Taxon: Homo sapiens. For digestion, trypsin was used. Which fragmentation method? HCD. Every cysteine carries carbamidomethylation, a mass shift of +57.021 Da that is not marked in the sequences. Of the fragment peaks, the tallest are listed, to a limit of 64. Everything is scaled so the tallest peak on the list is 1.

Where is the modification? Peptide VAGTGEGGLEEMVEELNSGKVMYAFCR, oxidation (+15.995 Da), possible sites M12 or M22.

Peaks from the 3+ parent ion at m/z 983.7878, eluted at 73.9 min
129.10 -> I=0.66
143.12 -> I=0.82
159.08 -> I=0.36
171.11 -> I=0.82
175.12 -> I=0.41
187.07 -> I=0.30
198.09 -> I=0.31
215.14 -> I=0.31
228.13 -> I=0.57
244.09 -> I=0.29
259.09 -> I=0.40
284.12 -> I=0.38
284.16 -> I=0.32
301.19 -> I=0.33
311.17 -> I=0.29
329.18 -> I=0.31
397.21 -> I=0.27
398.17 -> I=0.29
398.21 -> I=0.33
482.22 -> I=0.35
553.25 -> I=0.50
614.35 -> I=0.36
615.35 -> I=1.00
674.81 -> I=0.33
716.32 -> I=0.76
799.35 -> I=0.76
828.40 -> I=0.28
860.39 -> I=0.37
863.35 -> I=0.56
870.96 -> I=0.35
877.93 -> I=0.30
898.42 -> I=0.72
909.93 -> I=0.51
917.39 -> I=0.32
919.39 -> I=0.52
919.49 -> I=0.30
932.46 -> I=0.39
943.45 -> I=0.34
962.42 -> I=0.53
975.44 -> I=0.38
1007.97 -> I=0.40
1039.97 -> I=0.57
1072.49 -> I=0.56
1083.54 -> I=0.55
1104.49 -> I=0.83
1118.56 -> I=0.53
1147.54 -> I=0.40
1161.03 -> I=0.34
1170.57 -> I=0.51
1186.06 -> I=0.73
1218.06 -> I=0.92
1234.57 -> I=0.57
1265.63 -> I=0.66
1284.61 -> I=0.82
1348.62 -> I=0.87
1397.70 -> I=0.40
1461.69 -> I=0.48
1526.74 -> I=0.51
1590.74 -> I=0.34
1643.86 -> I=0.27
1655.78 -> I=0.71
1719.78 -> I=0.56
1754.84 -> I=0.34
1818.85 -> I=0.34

Modified at M22: VAGTGEGGLEEMVEELNSGKVM[Oxidation]YAFCR. The site that agrees with y(6) at 863.35, y(11) at 1348.62 and y(14) at 1719.78 is M22 and not M12.

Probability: 0.99
Annotated peaks: 143.12 [a(2)], 159.08 [internal GT], 171.11 [b(2)], 175.12 [y(1)], 187.07 [internal GE], 228.13 [b(3)], 244.09 [internal GEG], 259.09 [internal EE], 301.19 [a(4)], 311.17 [b(4)-H2O], 329.18 [b(4)], 482.22 [y(3)], 553.25 [y(4)], 674.81 [y(11) 2+], 716.32 [y(5)], 799.35 [y(6)-CH4SO], 828.40 [y(14)-CH4SO 2+], 860.39 [y(14) 2+], 863.35 [y(6)], 877.93 [y(15)-CH4SO 2+], 898.42 [y(7)-CH4SO], 909.93 [y(15) 2+], 943.45 [y(16)-CH4SO 2+], 962.42 [y(7)], 975.44 [y(16) 2+], 1007.97 [y(17)-CH4SO 2+], 1039.97 [y(17) 2+], 1072.49 [y(18)-CH4SO 2+], 1083.54 [y(9)-CH4SO], 1104.49 [y(18) 2+], 1147.54 [y(9)], 1161.03 [y(19) 2+], 1170.57 [y(10)-CH4SO], 1186.06 [y(21)-CH4SO 2+], 1218.06 [y(21) 2+], 1234.57 [y(10)], 1284.61 [y(11)-CH4SO], 1348.62 [y(11)], 1397.70 [y(12)-CH4SO], 1461.69 [y(12)], 1526.74 [y(13)-CH4SO], 1590.74 [y(13)], 1655.78 [y(14)-CH4SO], 1719.78 [y(14)], 1754.84 [y(15)-CH4SO], 1818.85 [y(15)]